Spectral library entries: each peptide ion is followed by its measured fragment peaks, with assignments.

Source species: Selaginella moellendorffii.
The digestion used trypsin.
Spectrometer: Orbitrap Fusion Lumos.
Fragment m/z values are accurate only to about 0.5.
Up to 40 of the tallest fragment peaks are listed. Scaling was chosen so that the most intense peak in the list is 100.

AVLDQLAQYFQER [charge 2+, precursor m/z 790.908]
579.4	35	y4
615.4	31	?
640.5	32	b6
649.7	41	y10^2
698.8	42	?
699.6	38	?
706.1	39	y11^2
711.5	35	b7
742.5	47	y5
743.6	23	y5 13C
750.3	26	?
755.5	33	y12^2
759.3	24	?
764.4	38	?
770.1	27	?
771.3	23	?
772.5	57	?
773.5	100	?
775.4	27	?
776.6	22	?
778.2	68	?
779.8	26	?
781.1	40	?
782.3	29	?
834.6	26	?
839.7	36	b8
869.7	36	?
870.6	98	y6
871.6	39	y6 13C
898.8	25	?
941.7	96	y7
942.7	28	y7 13C
978.8	26	?
1002.8	31	b9
1003.8	23	b9 13C
1047.2	21	?
1054.8	37	y8
1149.9	32	b10
1150.9	46	?
1298.0	27	y10
Probability: 99%